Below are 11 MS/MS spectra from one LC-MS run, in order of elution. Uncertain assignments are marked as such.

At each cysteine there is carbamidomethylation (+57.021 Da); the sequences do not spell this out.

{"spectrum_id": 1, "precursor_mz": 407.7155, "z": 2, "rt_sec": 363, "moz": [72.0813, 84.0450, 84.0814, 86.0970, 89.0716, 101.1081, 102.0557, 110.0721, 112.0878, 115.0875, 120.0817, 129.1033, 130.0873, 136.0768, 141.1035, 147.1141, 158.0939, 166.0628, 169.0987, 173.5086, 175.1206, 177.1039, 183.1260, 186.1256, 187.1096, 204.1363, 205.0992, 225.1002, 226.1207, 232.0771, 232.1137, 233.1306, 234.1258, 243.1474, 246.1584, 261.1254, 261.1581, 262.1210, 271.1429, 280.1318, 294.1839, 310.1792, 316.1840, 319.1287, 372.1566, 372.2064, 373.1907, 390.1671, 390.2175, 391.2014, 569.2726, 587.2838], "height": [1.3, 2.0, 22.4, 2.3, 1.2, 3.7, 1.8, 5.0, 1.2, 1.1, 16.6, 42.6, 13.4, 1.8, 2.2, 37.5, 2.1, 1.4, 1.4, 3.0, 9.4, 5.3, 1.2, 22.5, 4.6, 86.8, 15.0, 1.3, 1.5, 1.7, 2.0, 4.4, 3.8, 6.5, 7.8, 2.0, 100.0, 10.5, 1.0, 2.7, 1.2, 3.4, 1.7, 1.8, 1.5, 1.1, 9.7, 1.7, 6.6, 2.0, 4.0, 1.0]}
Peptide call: RAPEDAR (prob. 90%)
Measured neutral mass: 813.416 Da
Annotation: 84.0450 [imm. E-H2O] | 102.0557 [imm. E] | 112.0878 [imm. R-NH3] | 158.0939 [y_1-NH3] | 175.1206 [y_1] | 246.1584 [y_2] | 569.2726 [b_5] | 587.2838 [y_5]

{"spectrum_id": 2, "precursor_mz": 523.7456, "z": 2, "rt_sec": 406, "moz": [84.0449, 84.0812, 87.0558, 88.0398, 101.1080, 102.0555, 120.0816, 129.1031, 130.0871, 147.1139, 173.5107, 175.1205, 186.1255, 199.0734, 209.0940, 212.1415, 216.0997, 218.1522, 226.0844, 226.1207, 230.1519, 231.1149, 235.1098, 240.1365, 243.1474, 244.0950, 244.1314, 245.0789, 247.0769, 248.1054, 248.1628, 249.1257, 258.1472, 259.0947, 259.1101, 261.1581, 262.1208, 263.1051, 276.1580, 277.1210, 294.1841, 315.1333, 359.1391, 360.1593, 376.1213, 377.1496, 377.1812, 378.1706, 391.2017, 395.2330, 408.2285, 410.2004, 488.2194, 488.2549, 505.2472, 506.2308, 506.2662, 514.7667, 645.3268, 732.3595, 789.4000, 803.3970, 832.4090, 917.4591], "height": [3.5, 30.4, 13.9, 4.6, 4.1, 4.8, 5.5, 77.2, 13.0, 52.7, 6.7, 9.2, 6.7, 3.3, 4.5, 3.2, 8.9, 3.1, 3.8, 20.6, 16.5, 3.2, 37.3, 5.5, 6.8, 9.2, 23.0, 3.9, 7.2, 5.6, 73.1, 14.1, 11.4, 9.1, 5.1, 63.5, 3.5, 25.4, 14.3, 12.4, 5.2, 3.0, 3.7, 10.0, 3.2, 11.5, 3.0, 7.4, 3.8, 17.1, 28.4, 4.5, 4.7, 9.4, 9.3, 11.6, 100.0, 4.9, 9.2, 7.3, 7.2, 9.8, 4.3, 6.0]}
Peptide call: NEASPNTDAK (prob. 90%)
Measured neutral mass: 1045.477 Da
Annotation: 84.0449 [imm. E-H2O] | 84.0812 [imm. K-NH3] | 87.0558 [a_1] | 88.0398 [imm. D] | 101.1080 [imm. K] | 102.0555 [imm. E] | 129.1031 [y_1-H2O] | 130.0871 [y_1-NH3] | 147.1139 [y_1] | 216.0997 [a_2] | 218.1522 [y_2] | 226.0844 [b_2-H2O] | 244.0950 [b_2] | 315.1333 [b_3] | 645.3268 [y_6] | 732.3595 [y_7] | 803.3970 [y_8]

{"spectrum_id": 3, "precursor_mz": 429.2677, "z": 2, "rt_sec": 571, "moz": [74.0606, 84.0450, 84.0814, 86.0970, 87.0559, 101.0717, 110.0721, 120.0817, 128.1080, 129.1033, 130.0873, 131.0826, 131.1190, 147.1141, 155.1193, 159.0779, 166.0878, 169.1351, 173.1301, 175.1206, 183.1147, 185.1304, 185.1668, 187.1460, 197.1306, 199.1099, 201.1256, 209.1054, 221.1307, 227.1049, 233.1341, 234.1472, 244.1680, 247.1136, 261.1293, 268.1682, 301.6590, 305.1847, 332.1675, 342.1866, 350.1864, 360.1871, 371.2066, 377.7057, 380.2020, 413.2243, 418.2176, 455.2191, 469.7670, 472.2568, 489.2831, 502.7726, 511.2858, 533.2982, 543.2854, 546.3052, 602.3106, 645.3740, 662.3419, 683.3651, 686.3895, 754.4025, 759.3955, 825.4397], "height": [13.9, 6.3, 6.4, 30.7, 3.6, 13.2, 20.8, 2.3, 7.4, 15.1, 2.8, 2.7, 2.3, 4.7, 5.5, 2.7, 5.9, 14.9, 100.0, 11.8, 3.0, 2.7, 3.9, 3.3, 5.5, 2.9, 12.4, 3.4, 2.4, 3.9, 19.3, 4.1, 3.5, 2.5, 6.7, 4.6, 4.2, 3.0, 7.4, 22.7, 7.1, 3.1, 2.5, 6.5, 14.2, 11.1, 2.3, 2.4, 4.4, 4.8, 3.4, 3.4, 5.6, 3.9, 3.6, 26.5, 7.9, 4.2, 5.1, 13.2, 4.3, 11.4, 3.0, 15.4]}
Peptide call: VLQTLQR (prob. 80%); else none of these (prob. 20%)
Measured neutral mass: 856.521 Da
Annotation: 74.0606 [imm. T] | 84.0450 [imm. Q-NH3] | 86.0970 [imm. L/I] | 101.0717 [imm. Q] | 175.1206 [y_1] | 185.1668 [a_2] | 645.3740 [y_5]

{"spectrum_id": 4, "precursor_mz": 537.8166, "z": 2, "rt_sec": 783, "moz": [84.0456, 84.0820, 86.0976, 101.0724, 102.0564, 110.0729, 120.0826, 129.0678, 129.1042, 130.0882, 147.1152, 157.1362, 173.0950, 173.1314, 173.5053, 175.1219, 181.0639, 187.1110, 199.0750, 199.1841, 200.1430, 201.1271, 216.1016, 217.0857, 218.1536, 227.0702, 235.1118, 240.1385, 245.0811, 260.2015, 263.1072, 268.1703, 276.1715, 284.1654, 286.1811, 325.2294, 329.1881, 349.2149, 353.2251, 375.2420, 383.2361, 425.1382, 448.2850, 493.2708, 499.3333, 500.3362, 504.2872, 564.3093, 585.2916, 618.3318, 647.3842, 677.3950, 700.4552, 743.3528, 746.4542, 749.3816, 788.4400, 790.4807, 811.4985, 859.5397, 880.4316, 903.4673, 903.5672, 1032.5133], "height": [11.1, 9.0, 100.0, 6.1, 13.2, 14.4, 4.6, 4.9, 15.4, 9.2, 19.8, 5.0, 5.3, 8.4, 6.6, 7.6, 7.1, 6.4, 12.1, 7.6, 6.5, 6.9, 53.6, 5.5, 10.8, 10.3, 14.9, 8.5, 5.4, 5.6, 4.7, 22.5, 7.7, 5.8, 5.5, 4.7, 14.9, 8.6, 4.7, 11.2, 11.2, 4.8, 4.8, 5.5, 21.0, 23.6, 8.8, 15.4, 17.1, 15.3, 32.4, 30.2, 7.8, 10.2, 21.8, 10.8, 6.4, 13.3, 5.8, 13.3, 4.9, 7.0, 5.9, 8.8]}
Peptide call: TNLVAQVTTK (prob. 99%)
Measured neutral mass: 1073.619 Da
Annotation: 84.0456 [imm. Q-NH3] | 84.0820 [imm. K-NH3] | 86.0976 [imm. L/I] | 101.0724 [imm. Q] | 129.1042 [y_1-H2O] | 130.0882 [y_1-NH3] | 147.1152 [y_1] | 199.0750 [b_2-NH3] | 216.1016 [b_2] | 329.1881 [b_3] | 349.2149 [y_3] | 448.2850 [y_4] | 647.3842 [y_6] | 746.4542 [y_7] | 859.5397 [y_8]

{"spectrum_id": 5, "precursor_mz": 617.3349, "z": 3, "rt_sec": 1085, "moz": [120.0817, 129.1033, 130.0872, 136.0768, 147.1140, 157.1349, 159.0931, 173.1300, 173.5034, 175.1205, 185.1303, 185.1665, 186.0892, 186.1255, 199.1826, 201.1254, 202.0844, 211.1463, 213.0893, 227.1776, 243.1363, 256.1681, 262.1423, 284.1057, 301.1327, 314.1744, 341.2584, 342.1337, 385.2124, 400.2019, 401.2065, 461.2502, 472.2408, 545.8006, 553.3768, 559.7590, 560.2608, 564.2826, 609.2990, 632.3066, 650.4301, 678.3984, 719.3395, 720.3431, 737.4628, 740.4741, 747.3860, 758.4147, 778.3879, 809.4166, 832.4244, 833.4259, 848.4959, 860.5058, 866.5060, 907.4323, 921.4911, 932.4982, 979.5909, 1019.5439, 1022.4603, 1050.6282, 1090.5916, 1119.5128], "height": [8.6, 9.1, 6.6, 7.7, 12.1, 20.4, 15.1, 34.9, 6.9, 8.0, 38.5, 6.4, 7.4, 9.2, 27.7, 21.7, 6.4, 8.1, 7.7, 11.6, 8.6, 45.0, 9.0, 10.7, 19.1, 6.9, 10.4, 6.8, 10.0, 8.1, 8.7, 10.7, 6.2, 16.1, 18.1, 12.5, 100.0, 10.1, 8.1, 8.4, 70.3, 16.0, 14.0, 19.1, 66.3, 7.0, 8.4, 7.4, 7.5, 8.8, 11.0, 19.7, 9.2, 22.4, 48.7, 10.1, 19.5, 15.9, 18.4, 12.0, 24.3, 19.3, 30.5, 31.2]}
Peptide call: LLNASNFPAITVHGHMK (prob. 90%)
Measured neutral mass: 1848.983 Da
Annotation: 120.0817 [imm. F] | 129.1033 [y_1-H2O] | 130.0872 [y_1-NH3] | 147.1140 [y_1] | 199.1826 [a_2] | 227.1776 [b_2] | 472.2408 [y_4] | 545.8006 [y_10 2+] | 609.2990 [y_5] | 809.4166 [y_7] | 1090.5916 [y_10]

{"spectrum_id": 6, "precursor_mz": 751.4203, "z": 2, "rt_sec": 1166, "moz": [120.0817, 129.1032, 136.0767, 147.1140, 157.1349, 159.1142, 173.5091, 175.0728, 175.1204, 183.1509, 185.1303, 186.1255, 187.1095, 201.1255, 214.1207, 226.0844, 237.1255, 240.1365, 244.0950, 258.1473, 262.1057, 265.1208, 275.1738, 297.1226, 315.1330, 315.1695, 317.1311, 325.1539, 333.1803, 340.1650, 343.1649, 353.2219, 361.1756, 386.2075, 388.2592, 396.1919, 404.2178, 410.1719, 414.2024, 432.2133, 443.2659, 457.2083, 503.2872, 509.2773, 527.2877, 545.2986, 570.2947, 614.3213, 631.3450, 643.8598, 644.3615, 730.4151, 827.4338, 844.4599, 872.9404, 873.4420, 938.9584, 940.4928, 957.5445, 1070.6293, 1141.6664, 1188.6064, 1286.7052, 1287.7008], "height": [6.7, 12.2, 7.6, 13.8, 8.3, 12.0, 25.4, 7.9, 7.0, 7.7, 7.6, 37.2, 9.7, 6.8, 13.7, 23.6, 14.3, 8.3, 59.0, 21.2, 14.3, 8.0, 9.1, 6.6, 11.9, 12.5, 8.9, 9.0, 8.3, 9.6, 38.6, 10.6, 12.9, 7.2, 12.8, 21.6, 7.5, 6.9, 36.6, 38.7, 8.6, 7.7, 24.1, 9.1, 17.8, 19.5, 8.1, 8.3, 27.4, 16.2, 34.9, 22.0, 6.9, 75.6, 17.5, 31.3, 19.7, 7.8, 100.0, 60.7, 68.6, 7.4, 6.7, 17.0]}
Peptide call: SSSVAIINVQDLQK (prob. 99%)
Measured neutral mass: 1500.826 Da
Annotation: 129.1032 [y_1-H2O] | 147.1140 [y_1] | 157.1349 [int AI-CO] | 159.1142 [int SV-CO] | 175.0728 [b_2] | 185.1303 [int AI] | 186.1255 [int NV-CO] | 187.1095 [int SV] | 214.1207 [int NV] | 244.0950 [b_3-H2O] | 258.1473 [y_2-NH3] | 262.1057 [b_3] | 275.1738 [y_2] | 333.1803 [a_4] | 343.1649 [b_4-H2O] | 361.1756 [b_4] | 388.2592 [y_3] | 404.2178 [a_5] | 414.2024 [b_5-H2O] | 432.2133 [b_5] | 457.2083 [int NVQD] | 503.2872 [y_4] | 527.2877 [b_6-H2O] | 545.2986 [b_6] | 614.3213 [y_5-NH3] | 631.3450 [y_5] | 730.4151 [y_6] | 827.4338 [y_7-NH3] | 844.4599 [y_7] | 957.5445 [y_8] | 1070.6293 [y_9] | 1141.6664 [y_10]

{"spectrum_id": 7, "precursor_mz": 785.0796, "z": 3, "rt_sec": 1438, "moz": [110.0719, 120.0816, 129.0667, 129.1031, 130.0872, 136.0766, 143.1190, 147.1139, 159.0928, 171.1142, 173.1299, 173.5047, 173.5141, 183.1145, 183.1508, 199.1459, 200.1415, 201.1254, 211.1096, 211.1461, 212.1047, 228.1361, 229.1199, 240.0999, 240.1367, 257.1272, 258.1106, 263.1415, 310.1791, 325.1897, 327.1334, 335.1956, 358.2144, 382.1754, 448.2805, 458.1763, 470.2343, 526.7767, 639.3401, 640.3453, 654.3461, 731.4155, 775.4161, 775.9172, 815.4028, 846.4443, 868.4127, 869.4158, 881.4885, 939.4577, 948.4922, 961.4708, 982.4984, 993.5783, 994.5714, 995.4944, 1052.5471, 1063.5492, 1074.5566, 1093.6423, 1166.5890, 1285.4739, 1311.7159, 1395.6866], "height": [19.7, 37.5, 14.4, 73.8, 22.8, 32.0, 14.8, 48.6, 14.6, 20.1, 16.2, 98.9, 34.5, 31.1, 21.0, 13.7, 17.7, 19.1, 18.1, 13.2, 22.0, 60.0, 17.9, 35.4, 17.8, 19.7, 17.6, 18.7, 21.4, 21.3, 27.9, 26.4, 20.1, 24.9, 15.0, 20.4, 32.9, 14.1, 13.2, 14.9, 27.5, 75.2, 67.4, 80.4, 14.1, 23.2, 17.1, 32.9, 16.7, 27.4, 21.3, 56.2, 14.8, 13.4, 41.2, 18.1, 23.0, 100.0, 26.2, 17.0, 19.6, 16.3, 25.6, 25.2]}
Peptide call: LNPADRPTATELLDDPWITSK (prob. 99%)
Measured neutral mass: 2352.217 Da
Annotation: 129.1031 [y_1-H2O] | 130.0872 [y_1-NH3] | 147.1139 [y_1] | 159.0928 [imm. W] | 200.1415 [a_2] | 211.1096 [b_2-NH3] | 228.1361 [b_2] | 325.1897 [b_3] | 335.1956 [y_3] | 448.2805 [y_4] | 640.3453 [b_12 2+] | 731.4155 [y_6] | 846.4443 [y_7] | 961.4708 [y_8] | 1063.5492 [y_19 2+] | 1074.5566 [y_9] | 1166.5890 [b_11]

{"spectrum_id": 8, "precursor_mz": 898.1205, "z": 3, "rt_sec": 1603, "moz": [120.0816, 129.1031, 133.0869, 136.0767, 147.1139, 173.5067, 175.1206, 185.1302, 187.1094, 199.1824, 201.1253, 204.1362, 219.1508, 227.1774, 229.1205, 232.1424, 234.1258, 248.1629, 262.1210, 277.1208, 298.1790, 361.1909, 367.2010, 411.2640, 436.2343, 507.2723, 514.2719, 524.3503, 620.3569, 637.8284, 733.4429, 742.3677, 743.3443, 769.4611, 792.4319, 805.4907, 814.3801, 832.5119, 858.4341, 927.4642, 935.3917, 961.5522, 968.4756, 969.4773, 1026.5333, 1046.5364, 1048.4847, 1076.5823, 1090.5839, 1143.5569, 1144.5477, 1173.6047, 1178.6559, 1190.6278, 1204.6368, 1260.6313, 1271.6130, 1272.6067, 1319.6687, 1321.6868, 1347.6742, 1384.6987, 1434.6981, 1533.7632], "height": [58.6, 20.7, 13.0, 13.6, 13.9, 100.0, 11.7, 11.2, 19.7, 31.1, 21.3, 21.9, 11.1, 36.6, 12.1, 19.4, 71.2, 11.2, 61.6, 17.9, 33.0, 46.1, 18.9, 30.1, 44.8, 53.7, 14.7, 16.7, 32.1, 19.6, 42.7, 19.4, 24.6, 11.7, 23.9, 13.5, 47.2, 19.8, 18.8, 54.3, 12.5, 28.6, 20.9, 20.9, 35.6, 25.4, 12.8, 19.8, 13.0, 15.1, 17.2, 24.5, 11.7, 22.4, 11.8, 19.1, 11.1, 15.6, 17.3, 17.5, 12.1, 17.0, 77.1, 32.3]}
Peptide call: IIIPHDADGNIDASSFVIANDFYGK (prob. 99%)
Measured neutral mass: 2691.340 Da
Annotation: 120.0816 [imm. F] | 129.1031 [y_1-H2O] | 136.0767 [imm. Y] | 147.1139 [y_1] | 187.1094 [y_2-NH3] | 199.1824 [a_2] | 204.1362 [y_2] | 227.1774 [b_2] | 367.2010 [y_3] | 514.2719 [y_4] | 637.8284 [b_12 2+] | 743.3443 [y_6] | 814.3801 [y_7] | 927.4642 [y_8] | 1026.5333 [y_9] | 1046.5364 [b_10] | 1173.6047 [y_10] | 1260.6313 [y_11] | 1347.6742 [y_12]

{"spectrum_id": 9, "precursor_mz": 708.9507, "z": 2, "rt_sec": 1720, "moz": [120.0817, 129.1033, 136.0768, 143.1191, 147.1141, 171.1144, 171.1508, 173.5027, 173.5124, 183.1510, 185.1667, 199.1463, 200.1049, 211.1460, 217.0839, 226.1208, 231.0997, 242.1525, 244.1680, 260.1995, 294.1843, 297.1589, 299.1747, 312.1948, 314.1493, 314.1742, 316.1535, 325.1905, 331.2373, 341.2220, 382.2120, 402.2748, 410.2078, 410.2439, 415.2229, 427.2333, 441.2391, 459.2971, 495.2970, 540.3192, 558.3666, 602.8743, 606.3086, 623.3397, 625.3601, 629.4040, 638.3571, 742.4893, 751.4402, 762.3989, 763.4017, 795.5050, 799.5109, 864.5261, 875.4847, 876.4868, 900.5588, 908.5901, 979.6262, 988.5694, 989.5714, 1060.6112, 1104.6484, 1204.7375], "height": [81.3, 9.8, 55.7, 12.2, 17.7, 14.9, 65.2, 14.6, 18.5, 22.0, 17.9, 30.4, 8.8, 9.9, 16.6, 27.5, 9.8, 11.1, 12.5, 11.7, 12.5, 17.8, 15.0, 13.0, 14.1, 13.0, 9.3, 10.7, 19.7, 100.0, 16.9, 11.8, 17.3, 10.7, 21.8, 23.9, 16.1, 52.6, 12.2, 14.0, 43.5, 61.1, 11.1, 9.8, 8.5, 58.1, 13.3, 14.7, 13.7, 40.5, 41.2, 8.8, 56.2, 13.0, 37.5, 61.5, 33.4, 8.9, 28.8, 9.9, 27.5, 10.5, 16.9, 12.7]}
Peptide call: LVPQAILDLIPPK (prob. 99%)
Measured neutral mass: 1415.887 Da
Annotation: 129.1033 [y_1-H2O] | 147.1141 [y_1] | 185.1667 [a_2] | 244.1680 [y_2] | 341.2220 [y_3] | 602.8743 [y_11 2+] | 795.5050 [y_7] | 908.5901 [y_8] | 979.6262 [y_9] | 1204.7375 [y_11]

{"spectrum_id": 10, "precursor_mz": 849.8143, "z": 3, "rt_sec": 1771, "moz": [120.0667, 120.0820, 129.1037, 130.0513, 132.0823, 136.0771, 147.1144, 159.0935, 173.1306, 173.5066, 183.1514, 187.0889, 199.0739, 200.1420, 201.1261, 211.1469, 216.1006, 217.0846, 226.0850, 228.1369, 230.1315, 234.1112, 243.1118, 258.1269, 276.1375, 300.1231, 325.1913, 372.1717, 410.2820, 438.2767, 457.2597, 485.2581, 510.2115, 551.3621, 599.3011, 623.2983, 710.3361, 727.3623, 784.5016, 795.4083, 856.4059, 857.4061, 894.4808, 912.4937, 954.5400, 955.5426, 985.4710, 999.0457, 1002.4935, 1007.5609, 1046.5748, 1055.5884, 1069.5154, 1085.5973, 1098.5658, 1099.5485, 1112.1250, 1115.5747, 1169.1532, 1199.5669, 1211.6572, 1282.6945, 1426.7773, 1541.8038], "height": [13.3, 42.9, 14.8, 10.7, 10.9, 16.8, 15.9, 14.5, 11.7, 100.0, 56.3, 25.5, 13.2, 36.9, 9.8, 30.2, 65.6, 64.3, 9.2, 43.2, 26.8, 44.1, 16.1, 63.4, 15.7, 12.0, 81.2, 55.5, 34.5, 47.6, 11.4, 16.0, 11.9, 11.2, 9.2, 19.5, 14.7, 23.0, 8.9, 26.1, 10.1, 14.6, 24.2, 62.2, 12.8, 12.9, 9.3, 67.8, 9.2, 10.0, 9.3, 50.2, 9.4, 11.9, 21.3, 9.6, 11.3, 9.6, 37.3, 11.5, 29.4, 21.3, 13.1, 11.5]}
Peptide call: PLNIIGTALLDGTDKIPYYQTIK (prob. 90%)
Measured neutral mass: 2546.421 Da
Annotation: 129.1037 [y_1-H2O] | 136.0771 [imm. Y] | 147.1144 [y_1] | 183.1514 [a_2] | 211.1469 [b_2] | 325.1913 [b_3] | 410.2820 [a_4] | 438.2767 [b_4] | 551.3621 [b_5] | 894.4808 [y_7-H2O] | 912.4937 [y_7] | 999.0457 [y_18 2+] | 1007.5609 [y_8-H2O] | 1046.5748 [y_19-H2O 2+] | 1055.5884 [y_19 2+] | 1085.5973 [b_20-NH3 2+] | 1112.1250 [y_20 2+] | 1169.1532 [y_21 2+] | 1426.7773 [y_12] | 1541.8038 [y_13]

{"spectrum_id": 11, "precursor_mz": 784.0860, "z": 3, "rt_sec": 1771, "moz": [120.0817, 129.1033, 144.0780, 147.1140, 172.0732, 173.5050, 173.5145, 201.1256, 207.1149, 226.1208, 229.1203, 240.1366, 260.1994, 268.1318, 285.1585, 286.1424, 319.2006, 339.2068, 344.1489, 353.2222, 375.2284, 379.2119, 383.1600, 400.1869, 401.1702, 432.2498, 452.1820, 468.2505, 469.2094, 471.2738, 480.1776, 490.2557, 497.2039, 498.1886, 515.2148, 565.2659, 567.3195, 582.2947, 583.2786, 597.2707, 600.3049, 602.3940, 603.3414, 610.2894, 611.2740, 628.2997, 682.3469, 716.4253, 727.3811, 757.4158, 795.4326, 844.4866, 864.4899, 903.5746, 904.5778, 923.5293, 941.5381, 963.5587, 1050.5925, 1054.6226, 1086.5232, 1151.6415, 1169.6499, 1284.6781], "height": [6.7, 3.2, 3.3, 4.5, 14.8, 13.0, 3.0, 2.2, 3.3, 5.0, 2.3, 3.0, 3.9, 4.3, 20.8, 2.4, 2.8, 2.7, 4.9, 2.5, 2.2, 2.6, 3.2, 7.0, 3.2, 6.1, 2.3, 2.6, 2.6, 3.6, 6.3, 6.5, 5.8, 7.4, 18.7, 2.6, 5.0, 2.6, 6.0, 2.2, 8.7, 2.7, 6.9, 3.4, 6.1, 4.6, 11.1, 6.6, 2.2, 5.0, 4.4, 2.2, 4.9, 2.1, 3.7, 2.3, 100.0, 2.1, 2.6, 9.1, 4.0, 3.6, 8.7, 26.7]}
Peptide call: [+42.0106]-MDISKPVGSEITSVDFGILTAK (prob. 90%)
Measured neutral mass: 2349.236 Da
Annotation: 120.0817 [imm. F] | 129.1033 [y_1-H2O] | 147.1140 [y_1] | 201.1256 [y_2-NH3] | 319.2006 [y_3] | 567.3195 [y_11-H2O 2+] | 600.3049 [b_11 2+] | 602.3940 [y_6] | 864.4899 [y_8] | 963.5587 [y_9] | 1050.5925 [y_10] | 1086.5232 [b_10] | 1151.6415 [y_11]

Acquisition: This sample is of Saccharomyces cerevisiae origin. Yeast OrthoRep populations carrying the Arabidopsis methionine synthases AtMS1 or AtMS2 were continuously evolved under rising selenomethionine in methionine-free medium. Label-free untargeted proteomics compared evolved with unevolved (starter) populations of each enzyme to assess target enzyme abundance and host methionine metabolic adaptation. Sample conditions: method: nano C18 LC, Orbitrap Fusion DDA, label-free. Digestion of the proteins employed trypsin. Spectra were acquired by HCD fragmentation.